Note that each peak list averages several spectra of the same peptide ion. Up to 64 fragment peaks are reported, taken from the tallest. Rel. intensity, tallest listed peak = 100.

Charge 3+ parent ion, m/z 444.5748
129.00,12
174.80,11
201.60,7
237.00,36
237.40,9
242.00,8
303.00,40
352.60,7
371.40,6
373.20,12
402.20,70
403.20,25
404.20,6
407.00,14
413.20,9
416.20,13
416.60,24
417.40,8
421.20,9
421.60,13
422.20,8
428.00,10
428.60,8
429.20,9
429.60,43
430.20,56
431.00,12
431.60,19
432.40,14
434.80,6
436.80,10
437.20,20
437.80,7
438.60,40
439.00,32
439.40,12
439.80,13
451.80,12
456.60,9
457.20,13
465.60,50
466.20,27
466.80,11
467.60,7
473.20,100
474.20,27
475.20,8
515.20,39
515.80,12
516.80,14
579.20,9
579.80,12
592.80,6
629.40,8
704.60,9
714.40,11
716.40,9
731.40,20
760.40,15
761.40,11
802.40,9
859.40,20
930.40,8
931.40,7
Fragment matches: y2 303.00, y3 402.20, y3²⁺ 201.60, y4 473.20, y6 629.40, y7 716.40, y8²⁺ 416.20, b2 242.00, b3 373.20, b6²⁺ 352.60, b7 760.40, b8 859.40, b8²⁺ 430.20, b9 930.40, b9²⁺ 465.60, b10²⁺ 515.20, b11²⁺ 579.80, b8-H2O²⁺ 421.20, parent-H2O³⁺ 438.60, y3 13C 403.20, y4 13C 474.20
Ranked matches:
  KLMQDSGVAVQR	99%
Molecular formula: C55H98N18O18S
Theoretical neutral mass: 1330.7027 Da
Intensity explained: 50%
Order not shown by the fragments: K1-L2

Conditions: The specimen is from Danio rerio. How were the ions fragmented? By CID. Expect fragment mass errors of up to 0.5 m/z.